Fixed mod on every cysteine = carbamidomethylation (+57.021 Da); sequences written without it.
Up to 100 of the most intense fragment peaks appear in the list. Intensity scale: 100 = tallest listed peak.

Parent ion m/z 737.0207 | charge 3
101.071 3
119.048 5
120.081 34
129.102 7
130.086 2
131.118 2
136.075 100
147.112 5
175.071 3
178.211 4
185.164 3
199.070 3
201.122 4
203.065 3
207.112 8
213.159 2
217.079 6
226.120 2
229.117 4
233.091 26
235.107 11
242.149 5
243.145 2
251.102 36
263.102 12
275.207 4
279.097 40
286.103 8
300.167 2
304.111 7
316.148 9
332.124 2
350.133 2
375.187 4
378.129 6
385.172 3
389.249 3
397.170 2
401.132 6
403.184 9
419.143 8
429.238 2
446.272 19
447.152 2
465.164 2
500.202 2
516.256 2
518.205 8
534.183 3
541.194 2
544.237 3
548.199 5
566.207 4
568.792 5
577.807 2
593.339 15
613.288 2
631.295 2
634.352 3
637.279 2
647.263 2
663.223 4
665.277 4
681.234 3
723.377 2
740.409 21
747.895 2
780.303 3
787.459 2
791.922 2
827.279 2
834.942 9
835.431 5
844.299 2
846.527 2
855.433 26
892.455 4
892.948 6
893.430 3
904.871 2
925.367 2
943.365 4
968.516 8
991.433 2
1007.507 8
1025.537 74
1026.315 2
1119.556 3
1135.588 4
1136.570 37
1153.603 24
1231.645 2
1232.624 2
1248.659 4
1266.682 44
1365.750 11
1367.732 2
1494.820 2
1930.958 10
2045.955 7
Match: YDFDSSEVLQGLDFFGNKK
Probability correct: 0.99
Theoretical neutral mass: 2208.0375 Da | Error: +1.2 ppm | Explained intensity: 79% | Precursor neutral mass: 2208.040 Da | Residues the ladder does not order: none
Peak annotations: 101.071 = immonium Q | 120.081 = immonium F | 129.102 = y1-H2O+ | 130.086 = y1-NH3+ | 136.075 = immonium Y | 147.112 = y1+ | 175.071 = SS internal | 185.164 = VL-CO internal | 201.122 = EV-CO internal | 203.065 = DS internal | 213.159 = VL internal | 229.117 = EV internal | 235.107 = DF-CO internal | 242.149 = LQ internal | 243.145 = NK internal | 251.102 = a2+ | 263.102 = DF internal | 275.207 = y2+ | 279.097 = b2+ | 286.103 = SSE-H2O internal | 300.167 = GNK internal | 304.111 = SSE internal | 316.148 = SEV internal | 332.124 = FDS-H2O internal | 350.133 = FDS internal | 378.129 = DFD internal | 389.249 = y3+ | 403.184 = SSEV internal | 419.143 = DSSE internal | 429.238 = y4-NH3+ | 446.272 = y4+ | 465.164 = DFDS internal | 541.194 = b4+ | 568.792 = y10-NH3++ | 593.339 = y5+ | 723.377 = y6-NH3+ | 740.409 = y6+ | 747.895 = y13++ | 834.942 = y15++ | 844.299 = b7+ | 855.433 = y7+ | 892.455 = y16++ | 925.367 = b8-H2O+ | 943.365 = b8+ | 968.516 = y8+ | 1025.537 = y9+ | 1135.588 = y10-H2O+ | 1136.570 = y10-NH3+ | 1153.603 = y10+ | 1248.659 = y11-H2O+ | 1266.682 = y11+ | 1365.750 = y12+ | 1930.958 = y17+ | 2045.955 = y18+

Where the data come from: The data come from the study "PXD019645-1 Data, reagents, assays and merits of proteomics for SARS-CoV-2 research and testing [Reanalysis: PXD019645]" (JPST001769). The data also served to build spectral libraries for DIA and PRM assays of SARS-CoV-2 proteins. The peptides result from digestion with trypsin. Measured on Orbitrap Fusion Lumos.